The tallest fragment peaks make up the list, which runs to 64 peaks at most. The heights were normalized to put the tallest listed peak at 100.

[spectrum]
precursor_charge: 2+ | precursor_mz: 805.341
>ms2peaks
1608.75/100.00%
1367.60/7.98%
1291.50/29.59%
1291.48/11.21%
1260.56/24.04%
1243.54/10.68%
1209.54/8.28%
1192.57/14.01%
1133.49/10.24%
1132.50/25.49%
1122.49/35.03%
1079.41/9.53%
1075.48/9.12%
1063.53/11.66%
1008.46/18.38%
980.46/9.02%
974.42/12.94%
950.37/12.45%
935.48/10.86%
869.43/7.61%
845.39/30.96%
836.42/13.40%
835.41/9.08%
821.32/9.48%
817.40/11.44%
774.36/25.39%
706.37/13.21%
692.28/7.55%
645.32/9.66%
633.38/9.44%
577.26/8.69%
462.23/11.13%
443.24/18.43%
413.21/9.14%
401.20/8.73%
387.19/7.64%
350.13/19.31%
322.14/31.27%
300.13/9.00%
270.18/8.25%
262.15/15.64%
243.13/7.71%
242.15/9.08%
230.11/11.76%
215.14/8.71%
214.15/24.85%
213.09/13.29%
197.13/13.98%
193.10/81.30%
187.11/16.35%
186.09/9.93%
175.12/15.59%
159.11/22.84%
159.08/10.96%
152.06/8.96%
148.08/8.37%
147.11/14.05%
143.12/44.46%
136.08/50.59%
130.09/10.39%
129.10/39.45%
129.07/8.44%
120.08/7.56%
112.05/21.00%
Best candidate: (cam)-YEQGTGC(cam)WQGPNR [60%] or YE(cam)QGTGC(cam)WQGPNR [10%] or something unlisted [30%]
Positional isomers that this scan does not fully resolve.
Peaks accounted for for the leading candidate: 175.12 [y1+] | 443.24 [y4+] | 974.42 [y8+] | 1075.48 [y9+] | 1132.50 [y10+] | 1260.56 [y11+] | 350.13 [b2+] | 1243.54 [y11-NH3+] | 193.10 [a1+] | 322.14 [a2+] | 136.08 [immonium Y]

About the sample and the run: Sample: Mus musculus. Islets (~100 per mouse) lysed in RIPA, ethanol-precipitated, reduced/alkylated (TCEP/CAA), trypsin digested; nanoLC on 50 cm C18 column, 180 min gradient, Q Exactive Plus, top-10 data-dependent HCD, triplicate injections. Protease for the digest: trypsin. The peak lists were processed by MaxQuant, which moves fragments of known charge to their 1+ m/z.